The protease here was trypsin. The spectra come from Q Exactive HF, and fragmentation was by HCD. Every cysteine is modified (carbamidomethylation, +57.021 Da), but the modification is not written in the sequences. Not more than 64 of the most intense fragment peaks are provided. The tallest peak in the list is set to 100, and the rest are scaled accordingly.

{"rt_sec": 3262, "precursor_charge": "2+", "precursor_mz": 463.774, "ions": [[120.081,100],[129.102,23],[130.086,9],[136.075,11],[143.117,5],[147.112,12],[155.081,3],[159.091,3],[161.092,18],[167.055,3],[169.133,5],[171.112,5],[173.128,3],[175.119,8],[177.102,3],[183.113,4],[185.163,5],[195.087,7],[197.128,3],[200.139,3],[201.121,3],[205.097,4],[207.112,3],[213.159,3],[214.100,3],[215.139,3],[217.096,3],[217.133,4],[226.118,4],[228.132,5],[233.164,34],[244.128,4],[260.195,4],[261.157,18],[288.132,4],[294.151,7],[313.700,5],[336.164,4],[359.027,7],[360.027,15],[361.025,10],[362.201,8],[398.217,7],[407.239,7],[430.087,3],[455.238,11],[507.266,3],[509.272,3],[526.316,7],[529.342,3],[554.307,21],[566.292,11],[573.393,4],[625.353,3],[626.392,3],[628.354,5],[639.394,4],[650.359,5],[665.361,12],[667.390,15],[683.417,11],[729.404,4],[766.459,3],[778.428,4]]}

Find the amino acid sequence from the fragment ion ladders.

Precursor at m/z 463.774 and 2+, hence neutral mass 925.533 Da.

Reading from the N-terminal end, the b series starts at a proton (1.007):
b2 261.157: +260.150 = a gap that may be F + L/I (this step gives no order)
b3 398.217: +137.060 = H
b4 455.238: +57.021 = G
b5 554.307: +99.069 = V
b6 667.390: +113.083 = L/I
b7 766.459: +99.069 = V
From the last b ion to the whole peptide (MH+ - H2O): 142.07 = tentatively A + A

What the steps support is {260.150}HGVLV{142.07}; they leave the rest open. L is written for L/I.

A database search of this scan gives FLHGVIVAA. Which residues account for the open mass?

- FL: calculated 260.152, observed 260.150
- AA: calculated 142.074, observed 142.07
Whole peptide: calculated 925.539 Da, measured 925.533.

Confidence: 0.98
Peak labels: 161.092 y(2), 261.157 b(2), 398.217 b(3), 455.238 b(4), 554.307 b(5), 667.390 b(6), 766.459 b(7), 233.164 a(2), 639.394 a(6), 143.117 internal VA-CO, 171.112 internal VA, 185.163 internal VI-CO, 195.087 internal HG, 213.159 internal VI, 407.239 internal LHGV, 120.081 imm(F)